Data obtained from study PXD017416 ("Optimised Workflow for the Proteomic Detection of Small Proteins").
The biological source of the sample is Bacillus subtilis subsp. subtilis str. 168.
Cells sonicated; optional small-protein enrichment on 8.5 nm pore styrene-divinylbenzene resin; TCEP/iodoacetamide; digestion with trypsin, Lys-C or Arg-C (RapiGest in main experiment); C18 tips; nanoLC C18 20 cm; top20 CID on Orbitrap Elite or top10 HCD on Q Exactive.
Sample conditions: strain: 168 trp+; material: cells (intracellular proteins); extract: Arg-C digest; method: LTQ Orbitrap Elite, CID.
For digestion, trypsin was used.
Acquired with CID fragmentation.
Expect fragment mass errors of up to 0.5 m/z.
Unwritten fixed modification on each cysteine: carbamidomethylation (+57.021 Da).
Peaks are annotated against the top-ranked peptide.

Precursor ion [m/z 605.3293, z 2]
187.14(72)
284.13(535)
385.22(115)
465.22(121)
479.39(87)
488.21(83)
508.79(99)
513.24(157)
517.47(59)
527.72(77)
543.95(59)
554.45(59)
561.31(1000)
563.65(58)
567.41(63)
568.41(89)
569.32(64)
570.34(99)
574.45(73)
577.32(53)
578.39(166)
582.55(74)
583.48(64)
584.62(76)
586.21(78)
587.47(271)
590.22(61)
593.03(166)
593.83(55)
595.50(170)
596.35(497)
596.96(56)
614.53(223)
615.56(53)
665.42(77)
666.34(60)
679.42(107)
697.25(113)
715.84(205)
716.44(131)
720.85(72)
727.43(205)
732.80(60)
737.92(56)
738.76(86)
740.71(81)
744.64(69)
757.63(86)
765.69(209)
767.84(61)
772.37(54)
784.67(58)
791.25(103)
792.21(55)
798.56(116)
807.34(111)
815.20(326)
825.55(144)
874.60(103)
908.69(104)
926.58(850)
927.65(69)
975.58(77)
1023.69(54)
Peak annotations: 187.14 y2 +PA, 284.13 y3 +P, 385.22 y4 +T, 513.24 y5 +K, 614.53 y6 +T, 727.43 y7 +I, 874.60 y8 +F, 975.58 y9 +T, 488.21 y9++, 697.25 b6, 825.55 b7 +K, 926.58 b8 +T, 1023.69 b9 +P, 465.22 b4-H2O, 578.39 b5-H2O, 679.42 b6-H2O, 807.34 b7-H2O, 615.56 y6 iso1, 927.65 b8 iso1
Assignment: SFTFITKTPPA
Reliability: 0.99
Mods: none
Bonds covered: 8 of 10
Protein match: Large ribosomal subunit protein uL11 (rplK, Q06796)
Location: 65-75